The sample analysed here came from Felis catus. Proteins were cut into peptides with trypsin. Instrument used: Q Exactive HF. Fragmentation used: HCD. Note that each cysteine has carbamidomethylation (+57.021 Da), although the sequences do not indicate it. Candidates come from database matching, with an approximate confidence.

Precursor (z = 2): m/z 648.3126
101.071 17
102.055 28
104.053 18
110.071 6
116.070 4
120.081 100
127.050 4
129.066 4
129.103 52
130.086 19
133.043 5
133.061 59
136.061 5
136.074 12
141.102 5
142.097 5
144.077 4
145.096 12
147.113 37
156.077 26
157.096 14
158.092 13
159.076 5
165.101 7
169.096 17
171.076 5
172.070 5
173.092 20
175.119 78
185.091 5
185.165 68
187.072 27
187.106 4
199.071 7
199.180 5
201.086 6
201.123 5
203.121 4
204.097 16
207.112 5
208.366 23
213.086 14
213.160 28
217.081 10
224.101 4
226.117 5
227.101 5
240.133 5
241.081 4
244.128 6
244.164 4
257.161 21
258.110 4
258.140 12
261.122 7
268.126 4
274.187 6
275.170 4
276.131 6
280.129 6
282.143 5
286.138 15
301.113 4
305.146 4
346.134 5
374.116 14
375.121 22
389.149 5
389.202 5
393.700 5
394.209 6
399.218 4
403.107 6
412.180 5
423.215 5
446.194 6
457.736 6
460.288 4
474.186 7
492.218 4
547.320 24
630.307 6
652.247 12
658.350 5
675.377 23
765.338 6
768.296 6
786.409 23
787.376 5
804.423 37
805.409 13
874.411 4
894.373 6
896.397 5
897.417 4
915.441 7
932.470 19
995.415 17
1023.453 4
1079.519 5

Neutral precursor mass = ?
Applying (m/z − 1.00728) × 2 yields 1294.611 Da.

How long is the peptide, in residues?
Residue count: 11.

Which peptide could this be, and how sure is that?
ESFQEQSSVVR (99%)

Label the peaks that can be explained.
175.12	y1+
274.19	y2+
460.29	y4+
547.32	y5+
675.38	y6+
804.42	y7+
932.47	y8+
217.08	b2+
158.09	y1-NH3+
257.16	y2-NH3+
658.35	y6-NH3+
786.41	y7-H2O+
915.44	y8-NH3+
457.74	y8-H2O++
199.07	b2-H2O+
346.13	b3-H2O+
102.06	a1+
101.07	Q immonium
120.08	F immonium

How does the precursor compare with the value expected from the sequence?
-3.6 ppm, based on a calculated m/z of 648.3149.

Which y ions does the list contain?
y1, y2, y4, y5, y6, y7 and y8.

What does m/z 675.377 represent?
That's y6+ at m/z 675.377, in other words the last 6 residues (QSSVVR), charge 1+.

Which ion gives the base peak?
The peak at m/z 120.081 belongs to F immonium, i.e. the immonium ion of phenylalanine.